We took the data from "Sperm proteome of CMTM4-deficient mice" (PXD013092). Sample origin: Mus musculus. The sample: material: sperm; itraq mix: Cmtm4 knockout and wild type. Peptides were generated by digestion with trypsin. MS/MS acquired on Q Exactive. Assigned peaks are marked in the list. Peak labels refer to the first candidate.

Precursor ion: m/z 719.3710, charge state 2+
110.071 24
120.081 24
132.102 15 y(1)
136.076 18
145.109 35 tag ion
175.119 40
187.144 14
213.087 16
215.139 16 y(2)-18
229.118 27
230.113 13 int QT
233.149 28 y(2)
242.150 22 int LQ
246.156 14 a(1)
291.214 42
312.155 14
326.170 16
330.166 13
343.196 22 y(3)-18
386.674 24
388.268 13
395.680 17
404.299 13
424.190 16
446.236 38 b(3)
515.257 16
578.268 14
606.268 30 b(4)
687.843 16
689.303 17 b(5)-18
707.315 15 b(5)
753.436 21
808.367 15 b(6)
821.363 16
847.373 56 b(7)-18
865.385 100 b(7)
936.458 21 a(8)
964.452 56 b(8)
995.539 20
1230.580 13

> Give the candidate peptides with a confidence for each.
[iTRAQ4plex]-ETAC[Carbamidomethyl]TTGVLQTL
Confidence: secure

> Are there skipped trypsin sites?
There are none.

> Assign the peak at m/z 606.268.
m/z 606.268 is due to b(4), that is, the first 4 residues (ETAC), charge 1+.

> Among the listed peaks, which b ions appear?
b3, b4, b5, b6, b7 and b8.

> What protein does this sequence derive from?
Aspartyl aminopeptidase (Dnpep, Q9Z2W0), residues 442 to 453; number of other genes with the same peptide: 1.